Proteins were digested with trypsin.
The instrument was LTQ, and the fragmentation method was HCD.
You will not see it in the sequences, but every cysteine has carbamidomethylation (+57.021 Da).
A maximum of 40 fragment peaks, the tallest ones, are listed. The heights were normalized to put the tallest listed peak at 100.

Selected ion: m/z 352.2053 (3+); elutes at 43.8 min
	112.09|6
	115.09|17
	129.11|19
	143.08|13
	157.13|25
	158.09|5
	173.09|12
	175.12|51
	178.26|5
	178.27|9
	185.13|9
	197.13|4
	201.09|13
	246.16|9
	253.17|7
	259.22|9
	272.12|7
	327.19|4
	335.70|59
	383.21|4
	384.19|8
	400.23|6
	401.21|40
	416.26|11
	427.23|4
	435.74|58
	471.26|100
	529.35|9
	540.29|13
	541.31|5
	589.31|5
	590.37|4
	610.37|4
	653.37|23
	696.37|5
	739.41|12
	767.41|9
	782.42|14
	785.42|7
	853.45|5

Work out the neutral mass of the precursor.
The neutral mass is 1053.594 Da, from (m/z − 1.00728) × 3.

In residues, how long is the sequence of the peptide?
Residue count: 9.

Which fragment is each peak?
y1 +R = 175.12, y3 +PE = 401.21, y5++ +LR = 335.70, y6++ +E = 400.23, y7++ +A = 435.74, y8++ +A = 471.26, b2 +LA = 185.13, y1-NH3 = 158.09, y3-H2O = 383.21, y3-NH3 = 384.19, y4-NH3 = 540.29, y5-NH3 = 653.37, y5-NH3++ = 327.19, y6-NH3 = 782.42, y7-NH3 = 853.45, y7-NH3++ = 427.23, a2 = 157.13, int AA-CO = 115.09, int AA = 143.08, int AE-CO = 173.09, int AE = 201.09, int AAE = 272.12, Imm-R-NH3 = 112.09

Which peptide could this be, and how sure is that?
* LAAELRPER (99%)

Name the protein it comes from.
Coproporphyrinogen-III oxidase (hemNf, Q2JYC8), residues 224 to 232 (not unique: other genes encoding it, 1).

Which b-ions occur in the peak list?
b2.

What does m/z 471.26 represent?
The ion y8++ accounts for m/z 471.26: the last 8 residues (AAELRPER), charge 2+.

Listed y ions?
y1, y3, y5, y6, y7 and y8.